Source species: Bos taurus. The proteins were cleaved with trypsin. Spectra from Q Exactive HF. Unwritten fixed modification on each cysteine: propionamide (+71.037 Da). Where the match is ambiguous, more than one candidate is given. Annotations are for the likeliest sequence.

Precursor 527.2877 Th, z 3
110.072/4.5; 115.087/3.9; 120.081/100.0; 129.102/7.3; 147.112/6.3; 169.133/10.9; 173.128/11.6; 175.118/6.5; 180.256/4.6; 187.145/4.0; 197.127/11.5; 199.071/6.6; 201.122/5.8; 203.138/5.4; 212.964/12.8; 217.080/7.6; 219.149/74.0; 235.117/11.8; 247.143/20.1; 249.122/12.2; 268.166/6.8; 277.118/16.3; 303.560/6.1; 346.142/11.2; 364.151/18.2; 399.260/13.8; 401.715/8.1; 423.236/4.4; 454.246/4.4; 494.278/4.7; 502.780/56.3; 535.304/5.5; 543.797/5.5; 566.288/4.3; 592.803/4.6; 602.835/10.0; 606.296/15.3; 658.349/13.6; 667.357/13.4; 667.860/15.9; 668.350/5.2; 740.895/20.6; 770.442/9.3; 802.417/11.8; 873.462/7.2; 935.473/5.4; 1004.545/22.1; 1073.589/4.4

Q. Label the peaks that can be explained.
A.
y2 +AL: 203.138
y4 +PV: 399.260
y7 +ENK: 770.442
y8^2 +H: 454.246
y9 +P: 1004.545
y9^2: 502.780
y11^2 +SL: 602.835
y12^2 +E: 667.357
y13^2 +F: 740.895
b2 +VF: 247.143
y12-18^2: 658.349
a2: 219.149
internal-PV-28: 169.133
internal-SL-28: 173.128
internal-PV: 197.127
internal-ES-18: 199.071
internal-SL: 201.122
internal-ES: 217.080
internal-PH: 235.117
internal-FE-28: 249.122
internal-PVA: 268.166
internal-FE: 277.118
internal-FES: 364.151
internal-PHENK: 606.296
immonium H: 110.072
immonium F: 120.081
y12^2 13C: 667.860

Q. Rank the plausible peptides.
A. VFESLPHENKPVAL (99%)

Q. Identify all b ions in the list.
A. b2.

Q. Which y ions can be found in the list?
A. y2, y4, y7, y8, y9, y11, y12 and y13.

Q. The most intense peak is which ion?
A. The annotation at m/z 120.081 is immonium F, which stands for the immonium ion of phenylalanine.

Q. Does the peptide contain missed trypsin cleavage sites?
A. It has none.